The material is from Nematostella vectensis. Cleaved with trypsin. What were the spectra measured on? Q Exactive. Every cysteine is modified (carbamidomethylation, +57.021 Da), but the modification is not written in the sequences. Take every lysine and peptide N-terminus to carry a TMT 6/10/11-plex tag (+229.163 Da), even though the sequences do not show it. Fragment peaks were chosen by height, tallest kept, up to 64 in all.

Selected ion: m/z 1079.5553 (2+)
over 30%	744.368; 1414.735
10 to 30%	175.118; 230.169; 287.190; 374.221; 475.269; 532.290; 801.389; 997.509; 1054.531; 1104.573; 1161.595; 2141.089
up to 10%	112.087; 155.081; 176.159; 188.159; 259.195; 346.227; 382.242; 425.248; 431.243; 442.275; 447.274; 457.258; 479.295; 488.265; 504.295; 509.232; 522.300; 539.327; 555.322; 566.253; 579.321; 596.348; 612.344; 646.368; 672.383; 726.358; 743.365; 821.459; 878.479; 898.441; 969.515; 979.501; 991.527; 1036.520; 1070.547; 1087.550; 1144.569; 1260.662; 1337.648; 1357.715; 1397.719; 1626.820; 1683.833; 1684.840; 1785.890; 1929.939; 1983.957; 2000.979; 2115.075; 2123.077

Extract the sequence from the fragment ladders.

The precursor is at m/z 1079.5553, its charge is 2+, and its neutral mass is 2157.096 Da.

y-ion ladder, read starting at the C-terminus, from H2O plus a proton (19.018):
y1 175.118: +156.100 = R
y ion 442.275: +267.157 = unidentified residues
y ion 539.327: +97.052 = P
y ion 596.348: +57.021 = G
y ion 821.459: +225.111 = a gap (could be P + Q, in either order)
y ion 878.479: +57.020 = G
y ion 991.527: +113.048 = P(+15.99)
y ion 1104.573: +113.046 = P(+15.99)
y ion 1161.595: +57.022 = G
y ion 1260.662: +99.067 = V
y ion 1357.715: +97.053 = P
y ion 1414.735: +57.020 = G
y ion 1626.820: +212.085 = a gap (could be D + P, in either order)
y ion 1683.833: +57.013 = G
Beyond the last y ion, up to the whole peptide (MH+): 474.27 = unidentified residues

Reading from the N-terminal end, the b series starts at a proton (1.007):
b1 287.190: +286.183 = G with the terminal +229.16
b2 374.221: +87.031 = S
b3 475.269: +101.048 = T
b4 532.290: +57.021 = G
b6 744.368: +212.078 = a gap (could be D + P, in either order)
b7 801.389: +57.021 = G
b8 898.441: +97.052 = P
b9 997.509: +99.068 = V
b10 1054.531: +57.022 = G
b ion 1337.648: +283.117 = a gap (could be P + W, in either order)

Putting the steps together: GSTG<gap 212.078>GPVGP(ox)P(ox)G<gap 225.111>GP<gap 267.157>R. This is not a full sequence.

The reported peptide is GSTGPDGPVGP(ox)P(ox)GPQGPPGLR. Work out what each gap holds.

212.078: PD, 212.080 by calculation
225.111: PQ, 225.111 by calculation
267.157: PGL, 267.158 by calculation
Calculated mass 2157.102 Da; observed 2157.096 Da.

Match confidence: 90%
Matched peaks: imm(R-NH3) 112.087, int GP 155.081, y1 175.118, intact tag 230.169, a1 259.195, b1 287.190, a2 346.227, b2 374.221, y4-NH3 425.248, y4 442.275, a3 447.274, b3-H2O 457.258, b3 475.269, a4 504.295, int P(ox)P(ox)GPQ 509.232, y5-NH3 522.300, b4 532.290, y5 539.327, int P(ox)P(ox)GPQG 566.253, y6-NH3 579.321, y6 596.348, b6-H2O 726.358, b6 744.368, b7 801.389, y8 821.459, y9 878.479, b8 898.441, a9 969.515, b9-H2O 979.501, y10 991.527, b9 997.509, b10-H2O 1036.520, b10 1054.531, prec-H2O(2+) 1070.547, y11-NH3 1087.550, y11 1104.573, y12-NH3 1144.569, y12 1161.595, y13 1260.662, b13 1337.648, y14 1357.715, y15-NH3 1397.719, y15 1414.735, y17 1626.820, y18 1683.833